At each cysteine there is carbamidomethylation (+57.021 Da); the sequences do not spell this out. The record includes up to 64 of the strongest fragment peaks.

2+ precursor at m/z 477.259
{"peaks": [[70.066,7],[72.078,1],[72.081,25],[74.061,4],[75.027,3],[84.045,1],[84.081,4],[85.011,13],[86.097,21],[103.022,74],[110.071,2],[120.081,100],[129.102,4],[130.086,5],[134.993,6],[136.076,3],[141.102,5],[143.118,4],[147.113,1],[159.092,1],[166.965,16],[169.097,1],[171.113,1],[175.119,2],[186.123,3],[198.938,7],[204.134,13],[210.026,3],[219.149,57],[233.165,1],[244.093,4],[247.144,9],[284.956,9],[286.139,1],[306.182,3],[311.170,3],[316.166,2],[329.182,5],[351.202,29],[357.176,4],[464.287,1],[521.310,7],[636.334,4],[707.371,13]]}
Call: no confident match

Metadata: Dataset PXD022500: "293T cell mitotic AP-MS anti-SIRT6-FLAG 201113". Source organism: Homo sapiens. Conditions of this sample: strain: HEK293T; material: cells; treatment: paclitaxel (mitotic arrest); time: mitosis; medium: DMEM with 10% fetal bovine serum; extract: anti-FLAG immunoprecipitation, in-gel digest. Enzyme: trypsin. Which instrument and fragmentation? Q Exactive HF and HCD.